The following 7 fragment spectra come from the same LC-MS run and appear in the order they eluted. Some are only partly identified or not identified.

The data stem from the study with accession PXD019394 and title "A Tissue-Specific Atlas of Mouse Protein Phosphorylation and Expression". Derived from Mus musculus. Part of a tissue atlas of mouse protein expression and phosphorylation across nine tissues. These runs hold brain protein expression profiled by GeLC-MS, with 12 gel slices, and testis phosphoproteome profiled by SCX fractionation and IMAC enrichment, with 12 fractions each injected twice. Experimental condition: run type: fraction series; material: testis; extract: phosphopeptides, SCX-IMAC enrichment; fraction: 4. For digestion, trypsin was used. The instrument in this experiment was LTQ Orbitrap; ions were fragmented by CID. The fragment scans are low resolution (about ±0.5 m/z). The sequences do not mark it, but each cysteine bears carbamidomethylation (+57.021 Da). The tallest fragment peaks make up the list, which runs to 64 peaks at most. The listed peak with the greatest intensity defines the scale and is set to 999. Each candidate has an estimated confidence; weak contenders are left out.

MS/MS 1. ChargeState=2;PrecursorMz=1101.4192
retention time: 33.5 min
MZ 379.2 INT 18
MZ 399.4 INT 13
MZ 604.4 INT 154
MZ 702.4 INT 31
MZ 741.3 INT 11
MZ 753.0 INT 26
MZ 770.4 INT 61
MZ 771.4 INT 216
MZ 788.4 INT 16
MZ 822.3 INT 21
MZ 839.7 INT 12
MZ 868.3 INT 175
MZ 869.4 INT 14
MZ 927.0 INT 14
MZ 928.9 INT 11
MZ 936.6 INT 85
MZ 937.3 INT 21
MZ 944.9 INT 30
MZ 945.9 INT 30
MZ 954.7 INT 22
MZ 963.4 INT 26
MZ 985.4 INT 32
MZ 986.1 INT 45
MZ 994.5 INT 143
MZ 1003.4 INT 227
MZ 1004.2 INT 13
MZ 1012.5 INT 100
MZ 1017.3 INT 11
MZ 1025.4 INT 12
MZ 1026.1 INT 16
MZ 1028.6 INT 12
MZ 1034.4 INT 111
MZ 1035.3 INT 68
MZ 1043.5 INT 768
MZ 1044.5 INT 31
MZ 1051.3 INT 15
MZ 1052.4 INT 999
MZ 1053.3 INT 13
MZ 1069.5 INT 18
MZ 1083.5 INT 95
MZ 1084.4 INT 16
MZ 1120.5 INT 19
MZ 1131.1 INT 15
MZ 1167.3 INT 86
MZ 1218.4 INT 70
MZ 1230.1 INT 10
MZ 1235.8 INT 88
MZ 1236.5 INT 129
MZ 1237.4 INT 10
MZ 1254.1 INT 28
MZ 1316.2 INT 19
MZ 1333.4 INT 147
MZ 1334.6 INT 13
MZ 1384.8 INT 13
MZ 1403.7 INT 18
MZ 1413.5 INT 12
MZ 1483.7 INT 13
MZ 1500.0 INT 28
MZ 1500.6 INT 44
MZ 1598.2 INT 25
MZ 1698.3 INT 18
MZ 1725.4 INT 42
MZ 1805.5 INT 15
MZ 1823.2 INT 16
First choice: SEIRESSPS[Phospho]NS[Phospho]PS[Phospho]PQGFR
Posterior probability: 0.60
Alternatives: SEIRESS[Phospho]PSNS[Phospho]PS[Phospho]PQGFR (confidence 0.25)
Localization is not certain.
Precursor neutral mass: 2200.824 Da
Explained peaks (best match): 604.4 = y5; 868.3 = y7; 702.4 = b6; 1167.3 = b10; 770.4 = y7-H3PO4; 937.3 = y8-H3PO4; 1218.4 = y10-H3PO4; 1069.5 = b10-H3PO4; 1236.5 = b11-H3PO4; 1333.4 = b12-H3PO4; 1725.4 = b15-H3PO4; 771.4 = y6 or b7-H2O; 1052.4 = p-H3PO4²⁺; 1237.4 = b11-H3PO4+i

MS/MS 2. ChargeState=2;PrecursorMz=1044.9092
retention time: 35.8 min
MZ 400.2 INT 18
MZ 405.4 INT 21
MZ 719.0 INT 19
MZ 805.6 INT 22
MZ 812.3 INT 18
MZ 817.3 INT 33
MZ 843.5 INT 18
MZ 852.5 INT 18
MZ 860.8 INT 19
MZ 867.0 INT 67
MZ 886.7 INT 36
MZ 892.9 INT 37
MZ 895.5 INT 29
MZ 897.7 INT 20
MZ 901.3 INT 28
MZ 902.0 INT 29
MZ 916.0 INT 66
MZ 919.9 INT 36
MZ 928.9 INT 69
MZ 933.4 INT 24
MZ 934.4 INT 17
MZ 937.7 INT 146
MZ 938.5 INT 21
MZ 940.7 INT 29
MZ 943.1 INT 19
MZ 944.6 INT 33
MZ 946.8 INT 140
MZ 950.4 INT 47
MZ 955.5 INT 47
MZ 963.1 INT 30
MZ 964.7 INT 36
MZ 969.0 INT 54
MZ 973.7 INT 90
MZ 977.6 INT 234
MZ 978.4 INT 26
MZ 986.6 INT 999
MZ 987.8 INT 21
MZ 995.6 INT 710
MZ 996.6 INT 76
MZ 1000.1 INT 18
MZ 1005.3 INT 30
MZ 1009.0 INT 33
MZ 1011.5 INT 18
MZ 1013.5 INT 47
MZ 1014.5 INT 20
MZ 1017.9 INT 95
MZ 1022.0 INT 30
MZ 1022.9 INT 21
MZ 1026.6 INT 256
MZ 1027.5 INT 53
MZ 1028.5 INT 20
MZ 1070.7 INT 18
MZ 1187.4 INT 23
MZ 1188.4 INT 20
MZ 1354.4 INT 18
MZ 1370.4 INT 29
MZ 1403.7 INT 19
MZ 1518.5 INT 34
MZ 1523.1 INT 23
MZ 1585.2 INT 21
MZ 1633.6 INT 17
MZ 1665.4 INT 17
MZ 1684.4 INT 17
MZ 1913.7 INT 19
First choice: STS[Phospho]VDDTDKS[Phospho]SSEAIMVR isolated at M+1
Posterior probability: 0.30
Alternatives: STS[Phospho]VDDTDKSS[Phospho]SEAIMVR isolated at M+1 (confidence 0.15); S[Phospho]TSVDDTDKS[Phospho]SSEAIMVR isolated at M+1 (confidence 0.10); S[Phospho]TSVDDTDKSS[Phospho]SEAIMVR isolated at M+1 (confidence 0.05)
Localization is not certain.
Precursor neutral mass: 2087.804 Da (M+1 peak)
Explained peaks (best match): 405.4 = y3; 805.6 = y7; 1187.4 = y10; 1518.5 = y13; 817.3 = y14²⁺; 867.0 = y15²⁺; 950.4 = y16²⁺; 901.3 = b8; 1370.4 = b12; 1913.7 = b17; 995.6 = p-H3PO4²⁺; 1188.4 = y10+i

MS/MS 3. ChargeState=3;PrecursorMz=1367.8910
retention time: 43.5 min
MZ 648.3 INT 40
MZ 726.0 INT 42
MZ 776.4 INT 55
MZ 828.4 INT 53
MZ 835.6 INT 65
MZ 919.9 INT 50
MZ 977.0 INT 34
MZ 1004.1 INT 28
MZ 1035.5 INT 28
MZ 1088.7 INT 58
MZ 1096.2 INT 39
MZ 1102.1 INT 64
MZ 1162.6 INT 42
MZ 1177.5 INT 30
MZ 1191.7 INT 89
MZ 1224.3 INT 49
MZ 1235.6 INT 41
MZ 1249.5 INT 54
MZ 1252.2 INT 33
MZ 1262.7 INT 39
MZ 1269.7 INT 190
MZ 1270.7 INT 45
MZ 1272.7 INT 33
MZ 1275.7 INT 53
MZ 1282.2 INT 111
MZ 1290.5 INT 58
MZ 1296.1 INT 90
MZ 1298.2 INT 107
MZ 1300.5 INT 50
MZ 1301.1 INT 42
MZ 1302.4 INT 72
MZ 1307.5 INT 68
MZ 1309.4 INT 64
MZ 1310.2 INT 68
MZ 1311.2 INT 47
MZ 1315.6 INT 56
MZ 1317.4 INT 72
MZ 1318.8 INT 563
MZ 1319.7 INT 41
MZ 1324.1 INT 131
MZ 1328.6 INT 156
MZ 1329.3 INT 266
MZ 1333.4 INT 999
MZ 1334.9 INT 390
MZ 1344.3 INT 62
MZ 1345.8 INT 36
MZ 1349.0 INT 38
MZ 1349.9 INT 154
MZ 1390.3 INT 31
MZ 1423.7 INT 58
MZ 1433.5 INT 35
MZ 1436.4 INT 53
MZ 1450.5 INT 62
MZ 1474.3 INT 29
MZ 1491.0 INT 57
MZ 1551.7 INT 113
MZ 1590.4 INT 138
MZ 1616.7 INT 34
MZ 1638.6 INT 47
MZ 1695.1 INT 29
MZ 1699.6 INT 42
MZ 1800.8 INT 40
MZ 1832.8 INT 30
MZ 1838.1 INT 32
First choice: CPGSEGS[Phospho]S[Phospho]PTDSIPGEGSREDQASTPGLSQASSGSCFPR isolated at M+2
Posterior probability: 0.25
Alternatives: CPGS[Phospho]EGSS[Phospho]PTDSIPGEGSREDQASTPGLSQASSGSCFPR isolated at M+2 (confidence 0.15); CPGSEGSS[Phospho]PTDS[Phospho]IPGEGSREDQASTPGLSQASSGSCFPR isolated at M+2 (confidence 0.10); CPGS[Phospho]EGSS[Phospho]PTDSIPGEGSREDQ[Deamidated]ASTPGLSQASSGSCFPR isolated at M+1 (confidence 0.10)
Precursor neutral mass: 4100.651 Da (M+2 peak)
Explained peaks (best match): 1096.2 = y10; 1296.1 = y12; 1551.7 = y15; 1638.6 = y16; 977.0 = y19²⁺; 1191.7 = y23²⁺; 1333.4 = y26²⁺; 1324.1 = y26-H2O²⁺; 1800.8 = y35-H3PO4²⁺; 1102.1 = b10-H2O; 1224.3 = b12-H3PO4; 1334.9 = p-H3PO4³⁺

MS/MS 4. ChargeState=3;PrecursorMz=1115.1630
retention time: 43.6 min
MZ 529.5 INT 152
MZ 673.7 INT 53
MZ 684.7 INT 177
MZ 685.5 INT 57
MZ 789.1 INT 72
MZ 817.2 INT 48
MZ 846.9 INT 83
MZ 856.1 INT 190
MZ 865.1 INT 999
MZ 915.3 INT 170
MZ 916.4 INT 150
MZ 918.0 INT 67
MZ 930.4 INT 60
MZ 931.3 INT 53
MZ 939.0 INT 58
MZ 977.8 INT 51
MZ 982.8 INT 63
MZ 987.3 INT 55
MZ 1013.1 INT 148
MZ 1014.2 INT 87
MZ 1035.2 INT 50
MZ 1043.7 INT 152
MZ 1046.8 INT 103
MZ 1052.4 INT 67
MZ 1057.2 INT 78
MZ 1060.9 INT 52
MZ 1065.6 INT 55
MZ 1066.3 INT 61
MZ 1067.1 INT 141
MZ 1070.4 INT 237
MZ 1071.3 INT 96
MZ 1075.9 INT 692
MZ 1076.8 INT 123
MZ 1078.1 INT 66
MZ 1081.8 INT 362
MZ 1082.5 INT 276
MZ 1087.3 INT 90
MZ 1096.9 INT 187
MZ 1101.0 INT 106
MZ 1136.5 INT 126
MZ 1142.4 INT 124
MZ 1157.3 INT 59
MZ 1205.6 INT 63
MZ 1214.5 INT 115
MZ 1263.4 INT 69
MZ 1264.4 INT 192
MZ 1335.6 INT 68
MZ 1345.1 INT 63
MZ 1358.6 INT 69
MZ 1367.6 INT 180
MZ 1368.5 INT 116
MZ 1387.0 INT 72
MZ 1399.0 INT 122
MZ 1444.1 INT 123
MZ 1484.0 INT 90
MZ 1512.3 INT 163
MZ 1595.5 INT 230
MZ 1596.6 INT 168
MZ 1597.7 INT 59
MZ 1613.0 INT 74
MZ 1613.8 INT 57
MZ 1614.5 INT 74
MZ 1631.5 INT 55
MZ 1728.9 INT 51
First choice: ADTS[Phospho]PTYVRAPSGETPPS[Phospho]PPLEEEGSPGLSR isolated at M+2
Posterior probability: 0.80
Alternatives: ADT[Phospho]SPTYVRAPSGETPPS[Phospho]PPLEEEGSPGLSR isolated at M+2 (confidence 0.10)
Localization is not certain.
Precursor neutral mass: 3342.467 Da (M+2 peak)
Explained peaks (best match): 1367.6 = y13; 865.1 = y16²⁺; 1136.5 = y22²⁺; 1263.4 = y24²⁺; 1345.1 = y25²⁺; 1444.1 = y27²⁺; 915.3 = b8; 1142.4 = b10; 1484.0 = b28²⁺; 817.2 = b8-H3PO4; 846.9 = b16-H2O²⁺; 939.0 = b18-H3PO4²⁺; 987.3 = b19-H3PO4²⁺; 1075.9 = b20-H2O²⁺; 1358.6 = b26-H3PO4²⁺; 856.1 = b16²⁺ or y16-H2O²⁺; 1214.5 = y23²⁺ or y24-H3PO4²⁺; 1081.8 = p-H3PO4³⁺; 1368.5 = y13+i

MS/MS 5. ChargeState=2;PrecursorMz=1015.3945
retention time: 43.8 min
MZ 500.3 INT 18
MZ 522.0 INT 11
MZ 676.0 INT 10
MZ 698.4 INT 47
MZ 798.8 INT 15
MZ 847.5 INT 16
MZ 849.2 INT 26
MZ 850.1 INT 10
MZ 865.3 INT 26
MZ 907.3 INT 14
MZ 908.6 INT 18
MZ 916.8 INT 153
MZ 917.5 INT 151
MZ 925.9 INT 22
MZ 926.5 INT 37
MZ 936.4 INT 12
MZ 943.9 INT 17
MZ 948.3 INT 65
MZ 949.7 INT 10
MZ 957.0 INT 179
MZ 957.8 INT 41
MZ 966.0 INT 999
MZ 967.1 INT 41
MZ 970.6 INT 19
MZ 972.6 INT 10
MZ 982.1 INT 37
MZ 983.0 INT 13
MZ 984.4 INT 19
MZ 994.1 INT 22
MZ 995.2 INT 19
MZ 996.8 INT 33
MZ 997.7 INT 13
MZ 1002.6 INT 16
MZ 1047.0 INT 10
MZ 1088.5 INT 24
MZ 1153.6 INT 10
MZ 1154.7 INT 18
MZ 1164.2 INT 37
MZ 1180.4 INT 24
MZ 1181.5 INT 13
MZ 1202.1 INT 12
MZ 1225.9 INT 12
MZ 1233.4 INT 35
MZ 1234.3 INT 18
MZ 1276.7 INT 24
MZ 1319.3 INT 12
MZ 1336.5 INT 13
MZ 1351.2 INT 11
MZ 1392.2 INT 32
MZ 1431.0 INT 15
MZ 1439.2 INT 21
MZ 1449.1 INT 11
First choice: MS[Phospho]CFSRPSMS[Phospho]PTPLDR isolated at M+1
Posterior probability: 0.50
Alternatives: MSCFS[Phospho]RPSMS[Phospho]PTPLDR isolated at M+1 (confidence 0.20)
Localization is not certain.
Precursor neutral mass: 2028.774 Da (M+1 peak)
Explained peaks (best match): 698.4 = y6; 865.3 = y7; 1180.4 = y10; 849.2 = b6; 1164.2 = b9; 1233.4 = b10-H3PO4; 966.0 = p-H3PO4²⁺; 850.1 = b6+i; 1181.5 = y10+i; 1234.3 = b10-H3PO4+i

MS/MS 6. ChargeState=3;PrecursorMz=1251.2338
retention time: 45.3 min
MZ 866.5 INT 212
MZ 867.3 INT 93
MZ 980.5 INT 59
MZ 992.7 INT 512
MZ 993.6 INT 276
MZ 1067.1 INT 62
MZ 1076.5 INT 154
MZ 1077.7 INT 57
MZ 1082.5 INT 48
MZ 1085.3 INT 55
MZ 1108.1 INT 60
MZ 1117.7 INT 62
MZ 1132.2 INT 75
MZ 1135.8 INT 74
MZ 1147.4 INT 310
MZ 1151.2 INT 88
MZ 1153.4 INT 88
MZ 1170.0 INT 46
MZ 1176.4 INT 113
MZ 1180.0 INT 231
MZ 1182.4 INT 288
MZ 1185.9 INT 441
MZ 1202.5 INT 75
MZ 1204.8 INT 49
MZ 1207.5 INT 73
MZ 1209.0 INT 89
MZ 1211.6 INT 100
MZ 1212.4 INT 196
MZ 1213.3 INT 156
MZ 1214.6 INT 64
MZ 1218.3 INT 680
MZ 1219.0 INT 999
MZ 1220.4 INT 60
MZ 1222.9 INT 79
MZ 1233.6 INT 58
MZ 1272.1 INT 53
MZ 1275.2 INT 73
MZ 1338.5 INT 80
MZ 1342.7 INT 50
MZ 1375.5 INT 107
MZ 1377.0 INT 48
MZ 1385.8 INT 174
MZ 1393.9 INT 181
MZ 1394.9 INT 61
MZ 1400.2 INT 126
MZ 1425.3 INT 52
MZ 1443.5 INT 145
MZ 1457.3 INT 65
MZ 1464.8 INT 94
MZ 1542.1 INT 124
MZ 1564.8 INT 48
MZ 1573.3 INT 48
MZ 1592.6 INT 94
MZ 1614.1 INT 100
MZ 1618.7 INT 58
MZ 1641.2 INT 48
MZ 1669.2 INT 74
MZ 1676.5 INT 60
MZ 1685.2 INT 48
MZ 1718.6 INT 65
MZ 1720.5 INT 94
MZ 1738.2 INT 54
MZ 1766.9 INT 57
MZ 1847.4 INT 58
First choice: ITS[Phospho]VSTGNLCTEEQS[Phospho]PPPRPEAYPIPTQTYTR isolated at M+1
Posterior probability: 0.25
Alternatives: IT[Phospho]SVSTGNLCTEEQS[Phospho]PPPRPEAYPIPTQ[Deamidated]TYTR (confidence 0.10); IT[Phospho]SVSTGNLCTEEQS[Phospho]PPPRPEAYPIPTQTYTR isolated at M+1 (confidence 0.10); ITSVS[Phospho]TGNLCTEEQS[Phospho]PPPRPEAYPIPTQTYTR isolated at M+1 (confidence 0.10)
Precursor neutral mass: 3750.680 Da (M+1 peak)
Explained peaks (best match): 866.5 = y7; 992.7 = y17²⁺; 1204.8 = y20²⁺; 1592.6 = y27²⁺; 1685.2 = y29²⁺; 1214.6 = b11; 1338.5 = b23²⁺; 1443.5 = b25²⁺; 1220.4 = y21-H3PO4²⁺; 1076.5 = y9 or y18²⁺; 1212.4 = b21-H2O²⁺ or b21-NH3²⁺; 1542.1 = y26²⁺ or b27²⁺; 1218.3 = p-H3PO4³⁺; 867.3 = y7+i

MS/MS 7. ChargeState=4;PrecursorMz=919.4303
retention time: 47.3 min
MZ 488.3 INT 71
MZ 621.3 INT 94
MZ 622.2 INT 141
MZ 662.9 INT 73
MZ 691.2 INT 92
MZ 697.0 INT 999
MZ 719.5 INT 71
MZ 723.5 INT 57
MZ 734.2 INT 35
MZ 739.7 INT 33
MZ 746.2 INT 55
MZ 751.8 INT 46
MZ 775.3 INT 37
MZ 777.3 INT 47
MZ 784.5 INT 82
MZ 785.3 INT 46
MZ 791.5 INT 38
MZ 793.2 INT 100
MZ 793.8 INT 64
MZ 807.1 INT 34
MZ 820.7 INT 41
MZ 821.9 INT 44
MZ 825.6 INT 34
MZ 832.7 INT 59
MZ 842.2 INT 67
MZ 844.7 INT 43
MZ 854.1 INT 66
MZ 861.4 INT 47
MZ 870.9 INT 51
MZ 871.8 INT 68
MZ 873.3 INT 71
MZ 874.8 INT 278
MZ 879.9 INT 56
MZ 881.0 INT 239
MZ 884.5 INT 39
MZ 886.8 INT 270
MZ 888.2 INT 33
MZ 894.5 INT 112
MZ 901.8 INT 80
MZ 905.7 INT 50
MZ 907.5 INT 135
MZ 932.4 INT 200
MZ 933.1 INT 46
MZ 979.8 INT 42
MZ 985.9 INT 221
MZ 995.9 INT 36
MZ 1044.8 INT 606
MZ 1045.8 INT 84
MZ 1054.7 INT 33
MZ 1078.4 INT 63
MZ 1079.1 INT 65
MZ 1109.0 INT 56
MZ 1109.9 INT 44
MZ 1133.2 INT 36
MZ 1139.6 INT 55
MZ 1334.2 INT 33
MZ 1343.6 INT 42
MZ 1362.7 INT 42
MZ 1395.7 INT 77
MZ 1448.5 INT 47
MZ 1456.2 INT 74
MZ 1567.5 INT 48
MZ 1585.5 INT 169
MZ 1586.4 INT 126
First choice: TAS[Phospho]T[Phospho]PTPPQTGGSLEPQPNGESPQVAVIIRPDDR isolated at M+2
Posterior probability: 0.15
Alternatives: TAST[Phospho]PT[Phospho]PPQTGGSLEPQPNGESPQVAVIIRPDDR isolated at M+2 (confidence 0.15); TAST[Phospho]PTPPQTGGS[Phospho]LEPQPNGESPQVAVIIRPDDR isolated at M+2 (confidence 0.10); TAST[Phospho]PT[Phospho]PPQTGGSLEPQPN[Deamidated]GESPQVAVIIRPDDR isolated at M+1 (confidence 0.10)
Precursor neutral mass: 3673.692 Da (M+2 peak)
Explained peaks (best match): 884.5 = y7; 1054.7 = y9; 932.4 = y17²⁺; 995.9 = y18²⁺; 1044.8 = y19²⁺; 697.0 = y19³⁺; 1109.0 = y20²⁺; 985.9 = y28³⁺; 1343.6 = b13; 1585.5 = b15; 621.3 = b6-H3PO4; 691.2 = a6 or y19-NH3³⁺; 793.2 = b15²⁺ or b16-H3PO4²⁺; 894.5 = p-H3PO4⁴⁺